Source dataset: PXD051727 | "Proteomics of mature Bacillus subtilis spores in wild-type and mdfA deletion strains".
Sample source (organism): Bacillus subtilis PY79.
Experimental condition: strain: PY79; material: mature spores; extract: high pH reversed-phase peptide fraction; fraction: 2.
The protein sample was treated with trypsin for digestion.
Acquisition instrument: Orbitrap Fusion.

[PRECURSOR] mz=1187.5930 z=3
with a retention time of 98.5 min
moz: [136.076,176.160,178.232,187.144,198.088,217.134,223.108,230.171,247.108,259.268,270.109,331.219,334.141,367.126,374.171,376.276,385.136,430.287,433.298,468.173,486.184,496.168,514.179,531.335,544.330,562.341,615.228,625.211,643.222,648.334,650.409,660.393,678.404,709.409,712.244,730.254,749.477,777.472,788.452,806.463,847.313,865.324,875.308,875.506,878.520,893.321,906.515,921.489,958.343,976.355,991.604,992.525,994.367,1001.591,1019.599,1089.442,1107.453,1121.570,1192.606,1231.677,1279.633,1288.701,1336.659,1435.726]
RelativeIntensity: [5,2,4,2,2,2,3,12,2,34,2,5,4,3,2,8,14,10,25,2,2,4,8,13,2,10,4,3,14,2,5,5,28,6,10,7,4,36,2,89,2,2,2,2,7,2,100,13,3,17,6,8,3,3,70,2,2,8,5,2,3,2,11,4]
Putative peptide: [TMT6plex]-TVTFVELPDGDEESYTIVGSAEADPFEGK[TMT6plex] (0.99)
Modified residues: a TMT 6/10/11-plex tag on the N-terminus and a TMT 6/10/11-plex tag on K29; Mass error: +2.0 ppm; Share of listed intensity explained: 82%; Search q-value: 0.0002; Species: Bacillus subtilis; Measured neutral mass: 3559.757 Da; Residues whose order the peaks leave open: P8-D9, D11-I17
Interpreted peaks:
376.276,y1 +K[TMT6plex]
433.298,y2 +G
562.341,y3 +E
709.409,y4 +F
806.463,y5 +P
921.489,y6 +D
992.525,y7 +A
1121.570,y8 +E
1192.606,y9 +A
1279.633,y10 +S
1336.659,y11 +G
1435.726,y12 +V
331.219,b1 +[TMT6plex]-T
430.287,b2 +V
531.335,b3 +T
678.404,b4 +F
777.472,b5 +V
906.515,b6 +E
1019.599,b7 +L
1231.677,b9 +PD
1288.701,b10 +G
544.330,y3-H2O
788.452,y5-H2O
660.393,b4-H2O
1001.591,b7-H2O
650.409,a4
749.477,a5
878.520,a6
991.604,a7
270.109,int. PDG
334.141,int. FEG
374.171,int. PFE
385.136,int. PDGD
514.179,int. PDGDE
643.222,int. PDGDEE
136.076,imm. Y
230.171,whole tag